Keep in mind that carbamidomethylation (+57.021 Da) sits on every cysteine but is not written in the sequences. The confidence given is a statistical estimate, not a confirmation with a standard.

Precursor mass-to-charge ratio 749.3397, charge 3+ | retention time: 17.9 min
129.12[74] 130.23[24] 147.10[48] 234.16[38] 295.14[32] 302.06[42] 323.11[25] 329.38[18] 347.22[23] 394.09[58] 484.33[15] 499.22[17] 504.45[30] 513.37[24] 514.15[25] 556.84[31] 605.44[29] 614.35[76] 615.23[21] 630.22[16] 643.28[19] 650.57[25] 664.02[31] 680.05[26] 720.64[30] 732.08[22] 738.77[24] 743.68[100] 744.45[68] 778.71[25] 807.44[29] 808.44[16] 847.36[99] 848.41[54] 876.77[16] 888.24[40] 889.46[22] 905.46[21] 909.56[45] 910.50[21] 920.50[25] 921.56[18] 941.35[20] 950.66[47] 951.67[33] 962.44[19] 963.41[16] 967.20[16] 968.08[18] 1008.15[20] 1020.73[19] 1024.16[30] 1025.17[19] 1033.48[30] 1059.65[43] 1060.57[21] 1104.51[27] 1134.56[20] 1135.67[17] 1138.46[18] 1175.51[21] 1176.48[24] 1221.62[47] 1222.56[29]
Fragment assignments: 129.12 y1-H2O, 147.10 y1, 234.16 y2, 323.11 b6++, 347.22 y3, 513.37 b9++, 556.84 b10++, 605.44 y5 or b11-H2O++, 614.35 b11++, 664.02 b12++, 680.05 y12++, 720.64 b13++, 743.68 precursor-H2O+++, 807.44 y7, 808.44 y7 13C, 888.24 b8, 909.56 y16++, 920.50 y8, 921.56 y8 13C, 950.66 b17++, 967.20 y17++, 1024.16 y18++, 1059.65 y19++, 1134.56 y10, 1135.67 y10 13C, 1221.62 y11, 1222.56 y11 13C
Putative IDs: {"KANDESNEHSDVIDSQ[Deamidated]ELSK": 0.95}
Calculated mass: 2244.9982 Da; Mass error: -0.4 ppm; Matched intensity: 49%; Bond coverage: 14 of 19; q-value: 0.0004; Species: Homo sapiens; Neutral mass: 2244.997 Da

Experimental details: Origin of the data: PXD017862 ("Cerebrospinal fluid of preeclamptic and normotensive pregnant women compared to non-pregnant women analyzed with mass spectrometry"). Sample: Homo sapiens. The study asks whether pregnancy-related proteins in cerebrospinal fluid are associated with preeclampsia. CSF collected at spinal anesthesia from preeclamptic women, normotensive pregnant women and non-pregnant women was compared by label-free proteomics. The sample: material: cerebrospinal fluid. The digestion used trypsin. Fragmentation was carried out by HCD, with Orbitrap Fusion Lumos as the instrument. Fragment tolerance: 0.5 m/z.